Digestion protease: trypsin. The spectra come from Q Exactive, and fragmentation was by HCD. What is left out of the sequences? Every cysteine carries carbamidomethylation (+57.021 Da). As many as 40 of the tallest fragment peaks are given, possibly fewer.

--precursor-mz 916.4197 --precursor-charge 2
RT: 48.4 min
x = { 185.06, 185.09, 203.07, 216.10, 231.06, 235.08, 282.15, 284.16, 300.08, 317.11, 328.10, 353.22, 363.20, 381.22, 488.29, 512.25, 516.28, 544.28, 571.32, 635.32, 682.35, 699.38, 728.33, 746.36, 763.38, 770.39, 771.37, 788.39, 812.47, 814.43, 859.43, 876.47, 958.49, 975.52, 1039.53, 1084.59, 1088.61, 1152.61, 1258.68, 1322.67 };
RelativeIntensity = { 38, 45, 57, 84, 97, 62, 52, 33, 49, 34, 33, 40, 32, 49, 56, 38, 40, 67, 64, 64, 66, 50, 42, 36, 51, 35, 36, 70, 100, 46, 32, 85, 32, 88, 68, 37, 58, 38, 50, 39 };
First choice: DDSQSM[+15.9949]LYLQM[+15.9949]NNLK 98%
Molecular formula: C75H122N20O29S2 | Theoretical neutral mass: 1830.8128 Da | Precursor error: +6.6 ppm | Share of listed intensity explained: 41% | Bond coverage: 7 of 14 | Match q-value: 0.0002 | Neutral mass: 1830.825 Da | Residues whose order the peaks leave open: S3-M6, N12-K15
Peak identities:
y7-CH4SO	812.47
b2	231.06
y7	876.47
y8	1039.53
y5	635.32
y5-CH4SO	571.32
a2	203.07
y4	488.29
y6	763.38
y6-CH4SO	699.38
b3-H2O	300.08
y9	1152.61
y6-NH3	746.36
y7-NH3	859.43